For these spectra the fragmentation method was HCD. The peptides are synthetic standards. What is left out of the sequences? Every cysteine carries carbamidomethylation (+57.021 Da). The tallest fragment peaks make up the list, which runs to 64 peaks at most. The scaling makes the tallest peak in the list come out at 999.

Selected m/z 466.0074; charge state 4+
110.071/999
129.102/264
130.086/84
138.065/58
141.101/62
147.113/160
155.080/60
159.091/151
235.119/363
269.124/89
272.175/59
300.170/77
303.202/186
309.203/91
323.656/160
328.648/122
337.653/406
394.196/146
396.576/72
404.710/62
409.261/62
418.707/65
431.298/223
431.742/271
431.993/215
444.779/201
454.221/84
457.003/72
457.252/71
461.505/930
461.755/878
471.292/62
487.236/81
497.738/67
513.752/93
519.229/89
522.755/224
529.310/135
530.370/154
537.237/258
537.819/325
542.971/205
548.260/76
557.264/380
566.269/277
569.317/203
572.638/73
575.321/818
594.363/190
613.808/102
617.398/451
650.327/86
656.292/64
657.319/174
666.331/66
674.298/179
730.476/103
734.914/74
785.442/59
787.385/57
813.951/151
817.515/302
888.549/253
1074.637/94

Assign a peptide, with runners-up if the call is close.
HPGTSGHLWASLSVKGVK - high, 99%

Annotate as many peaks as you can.
110.071 Imm-H, 129.102 y1-H2O, 130.086 y1-NH3, 147.113 y1, 155.080 internal-PG, 159.091 Imm-W, 235.119 b2, 269.124 b6(2+), 272.175 internal-LW-CO, 300.170 internal-LW, 303.202 y3, 309.203 y6(2+), 328.648 b7-H2O(2+), 337.653 b7(2+), 394.196 b8(2+), 396.576 y11(3+), 409.261 y8(2+), 431.298 y4, 431.742 y17(4+), 431.993 y17(4+)+i, 444.779 y9(2+), 461.505 parent-H2O(4+), 461.755 parent-NH3(4+), 487.236 b9(2+), 513.752 b10-H2O(2+), 519.229 b6-H2O, 522.755 b10(2+), 529.310 y10-NH3(2+), 530.370 y5, 537.237 b6, 537.819 y10(2+), 542.971 y16(3+), 557.264 b11-H2O(2+), 566.269 b11(2+), 575.321 y17(3+), 594.363 y11(2+), 613.808 b12-H2O(2+), 617.398 y6, 656.292 b7-H2O, 657.319 b13-H2O(2+), 666.331 b13(2+), 674.298 b7, 730.476 y7, 734.914 y14(2+), 785.442 y15(2+), 787.385 b8, 813.951 y16(2+), 817.515 y8, 888.549 y9, 1074.637 y10